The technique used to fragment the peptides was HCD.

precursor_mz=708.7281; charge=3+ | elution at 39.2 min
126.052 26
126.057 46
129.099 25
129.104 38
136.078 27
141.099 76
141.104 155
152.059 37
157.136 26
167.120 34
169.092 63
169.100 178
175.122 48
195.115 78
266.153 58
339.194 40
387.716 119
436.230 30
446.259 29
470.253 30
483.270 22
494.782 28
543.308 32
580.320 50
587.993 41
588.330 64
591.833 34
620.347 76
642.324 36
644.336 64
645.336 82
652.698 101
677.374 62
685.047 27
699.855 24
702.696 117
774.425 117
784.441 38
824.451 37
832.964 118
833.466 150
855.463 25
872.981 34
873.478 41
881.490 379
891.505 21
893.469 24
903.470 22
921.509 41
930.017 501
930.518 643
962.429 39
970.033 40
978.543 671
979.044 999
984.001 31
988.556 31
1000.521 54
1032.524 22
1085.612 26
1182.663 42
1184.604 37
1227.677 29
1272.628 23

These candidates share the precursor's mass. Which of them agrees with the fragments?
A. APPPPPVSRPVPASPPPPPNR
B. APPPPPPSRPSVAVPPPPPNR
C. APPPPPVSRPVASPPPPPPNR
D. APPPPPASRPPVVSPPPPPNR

B - APPPPPPSRPSVAVPPPPPNR. The b and y ion matches total 14 for A, 16 for B, 14 for C and 14 for D.

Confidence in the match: high, 99%
Assignments: 141.104: a2; 169.100: b2; 175.122: y1; 266.153: b3; 339.194: y6^2; 387.716: y7^2; 483.270: y4; 580.320: y5; 620.347: y18^3; 652.698: y19^3; 677.374: y6; 685.047: y20^3; 774.425: y7; 784.441: y15^2; 824.451: y16-17^2; 832.964: y16^2; 833.466: y16^2 isotope; 872.981: y17-17^2; 873.478: y8; 881.490: y17^2; 921.509: y18-17^2; 930.017: y18^2; 930.518: y18^2 isotope; 970.033: y19-17^2; 978.543: y19^2; 979.044: y19^2 isotope; 1227.677: y12